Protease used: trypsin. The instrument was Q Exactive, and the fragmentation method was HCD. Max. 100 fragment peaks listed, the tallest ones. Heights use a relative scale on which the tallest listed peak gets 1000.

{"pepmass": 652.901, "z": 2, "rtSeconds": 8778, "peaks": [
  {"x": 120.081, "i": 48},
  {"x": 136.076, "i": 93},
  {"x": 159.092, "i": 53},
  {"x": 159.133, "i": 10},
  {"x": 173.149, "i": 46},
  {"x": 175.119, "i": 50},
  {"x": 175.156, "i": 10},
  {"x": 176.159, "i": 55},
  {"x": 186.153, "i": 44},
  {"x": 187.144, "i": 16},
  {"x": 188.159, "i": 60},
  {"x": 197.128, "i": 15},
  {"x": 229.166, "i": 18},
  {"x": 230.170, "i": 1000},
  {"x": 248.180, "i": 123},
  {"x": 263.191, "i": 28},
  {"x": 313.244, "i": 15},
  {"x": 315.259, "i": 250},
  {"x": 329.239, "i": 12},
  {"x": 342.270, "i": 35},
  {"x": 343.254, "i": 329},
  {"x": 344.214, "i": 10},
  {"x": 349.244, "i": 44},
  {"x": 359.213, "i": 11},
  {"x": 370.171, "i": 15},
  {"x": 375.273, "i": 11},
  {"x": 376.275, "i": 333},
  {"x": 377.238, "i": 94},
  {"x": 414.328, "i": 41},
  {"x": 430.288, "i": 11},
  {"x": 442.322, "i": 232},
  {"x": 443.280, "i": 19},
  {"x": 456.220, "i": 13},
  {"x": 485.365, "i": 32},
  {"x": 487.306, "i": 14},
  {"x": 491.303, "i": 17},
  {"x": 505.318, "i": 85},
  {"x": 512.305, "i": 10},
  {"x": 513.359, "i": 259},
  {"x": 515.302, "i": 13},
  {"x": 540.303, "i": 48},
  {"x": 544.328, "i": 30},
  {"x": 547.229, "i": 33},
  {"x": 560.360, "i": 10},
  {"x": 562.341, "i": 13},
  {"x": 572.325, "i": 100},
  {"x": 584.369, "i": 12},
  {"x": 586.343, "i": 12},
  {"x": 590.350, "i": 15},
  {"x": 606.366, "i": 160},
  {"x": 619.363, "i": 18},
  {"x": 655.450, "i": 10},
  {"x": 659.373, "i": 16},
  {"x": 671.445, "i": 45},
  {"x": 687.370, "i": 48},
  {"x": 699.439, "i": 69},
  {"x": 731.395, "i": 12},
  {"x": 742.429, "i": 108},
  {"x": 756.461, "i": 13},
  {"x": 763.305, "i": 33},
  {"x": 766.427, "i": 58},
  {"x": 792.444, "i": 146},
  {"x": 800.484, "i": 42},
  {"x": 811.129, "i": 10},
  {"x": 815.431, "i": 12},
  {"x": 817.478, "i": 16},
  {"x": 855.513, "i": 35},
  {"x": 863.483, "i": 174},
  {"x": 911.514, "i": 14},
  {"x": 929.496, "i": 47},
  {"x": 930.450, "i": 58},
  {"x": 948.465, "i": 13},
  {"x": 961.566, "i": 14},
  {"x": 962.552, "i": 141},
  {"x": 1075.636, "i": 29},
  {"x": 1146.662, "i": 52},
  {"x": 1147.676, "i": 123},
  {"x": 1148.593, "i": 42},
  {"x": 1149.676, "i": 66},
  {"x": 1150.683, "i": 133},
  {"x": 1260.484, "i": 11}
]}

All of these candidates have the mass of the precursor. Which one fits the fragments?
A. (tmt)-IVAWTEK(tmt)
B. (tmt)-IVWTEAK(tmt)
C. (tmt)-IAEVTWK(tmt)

Option: A; peptide: (tmt)-IVAWTEK(tmt).

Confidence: near certain, 99%
Labelled peaks: tag ion = 230.170; y1 = 376.275; b1 = 343.254; b3 = 513.359; a1 = 315.259; b2 = 442.322; y5 = 863.483; y3 = 606.366; y4 = 792.444; y6 = 962.552; y2 = 505.318; b4 = 699.439; immonium W = 159.092; a4 = 671.445; b5 = 800.484; a2 = 414.328; a3 = 485.365; y2-H2O = 487.306; b6-H2O = 911.514